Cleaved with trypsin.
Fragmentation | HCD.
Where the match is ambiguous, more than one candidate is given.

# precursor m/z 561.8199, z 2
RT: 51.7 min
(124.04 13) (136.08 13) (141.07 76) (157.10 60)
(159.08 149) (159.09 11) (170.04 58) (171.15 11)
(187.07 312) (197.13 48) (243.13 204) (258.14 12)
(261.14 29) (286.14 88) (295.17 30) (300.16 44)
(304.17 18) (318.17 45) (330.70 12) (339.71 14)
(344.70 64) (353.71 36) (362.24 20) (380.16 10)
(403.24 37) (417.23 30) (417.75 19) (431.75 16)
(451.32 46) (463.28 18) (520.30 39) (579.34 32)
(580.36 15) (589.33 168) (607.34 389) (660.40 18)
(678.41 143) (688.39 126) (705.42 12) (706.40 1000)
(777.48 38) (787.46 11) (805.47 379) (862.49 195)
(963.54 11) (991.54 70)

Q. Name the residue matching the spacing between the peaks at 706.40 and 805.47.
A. Gap of 99.07 observed, consistent with residue mass 99.07 for valine (V).

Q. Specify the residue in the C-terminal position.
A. Leucine or isoleucine (L/I)

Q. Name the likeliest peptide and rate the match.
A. [TMTpro]-GTGSVVGEL
Probability correct: 99%

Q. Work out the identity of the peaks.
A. b5 (706.40); b4 (607.34); b6 (805.47); internal GE (187.07); y2-H2O (243.13); b7 (862.49); b4-H2O (589.33); internal TG (159.08); a5 (678.41); b5-H2O (688.39); internal VGE (286.14); internal TG-H2O (141.07); b8 (991.54); internal VG (157.10); y3 (318.17); y3-H2O (300.16); b3 (520.30); a6 (777.48); a4 (579.34); y4 (417.23); y2 (261.14); b1 (362.24); b2 (463.28); b6-H2O (787.46); a8 (963.54)

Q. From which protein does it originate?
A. Electrogenic aspartate/glutamate antiporter SLC25A12, mitochondrial (Slc25a12, Q8BH59), residues 359 to 367.

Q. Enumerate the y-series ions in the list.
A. y2, y3 and y4.

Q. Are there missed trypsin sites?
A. Missed sites: 0.